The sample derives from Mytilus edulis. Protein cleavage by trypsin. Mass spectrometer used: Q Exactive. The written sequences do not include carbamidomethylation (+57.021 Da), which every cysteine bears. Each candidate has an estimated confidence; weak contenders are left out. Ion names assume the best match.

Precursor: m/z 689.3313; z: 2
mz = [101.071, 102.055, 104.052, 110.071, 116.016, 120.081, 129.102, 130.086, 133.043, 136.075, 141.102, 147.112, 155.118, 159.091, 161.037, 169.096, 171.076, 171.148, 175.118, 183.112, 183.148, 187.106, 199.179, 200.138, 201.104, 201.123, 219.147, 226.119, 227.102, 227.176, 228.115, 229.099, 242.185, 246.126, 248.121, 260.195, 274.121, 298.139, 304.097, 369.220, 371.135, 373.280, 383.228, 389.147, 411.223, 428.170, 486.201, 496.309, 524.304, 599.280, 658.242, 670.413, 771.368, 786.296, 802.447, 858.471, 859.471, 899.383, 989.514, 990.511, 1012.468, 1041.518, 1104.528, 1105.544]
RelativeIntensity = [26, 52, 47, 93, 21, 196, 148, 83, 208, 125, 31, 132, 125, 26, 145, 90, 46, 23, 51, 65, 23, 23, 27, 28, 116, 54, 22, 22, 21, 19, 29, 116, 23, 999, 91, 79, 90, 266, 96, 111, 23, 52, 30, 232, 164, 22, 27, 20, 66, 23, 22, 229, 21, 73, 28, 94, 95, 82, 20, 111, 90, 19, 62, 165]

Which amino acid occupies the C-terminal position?
K (lysine).

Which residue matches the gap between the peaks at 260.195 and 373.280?
A residue mass of 113.084, that of leucine or isoleucine (L/I), matches the observed gap of 113.085.

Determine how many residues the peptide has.
Number of residues: 12.

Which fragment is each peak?
y1 +K	147.112
y2 +L	260.195
y3 +I	373.280
y6 +PAE	670.413
y8 +GM	858.471
y9 +M	989.514
b2 +CI	274.121
b3 +D	389.147
y1-H2O	129.102
y1-NH3	130.086
y2-H2O	242.185
b3-H2O	371.135
a1	133.043
a2	246.126
internal PA-CO	141.102
internal PA	169.096
internal IL-CO	199.179
internal MP-CO	201.104
internal IL	227.176
internal MP	229.099
internal PAE	298.139
internal DMG	304.097
internal PAEI	411.223
internal PAEIL	524.304
immonium E	102.055
immonium M	104.052
y8 13C	859.471

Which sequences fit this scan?
CIDMGMPAEILK [secure]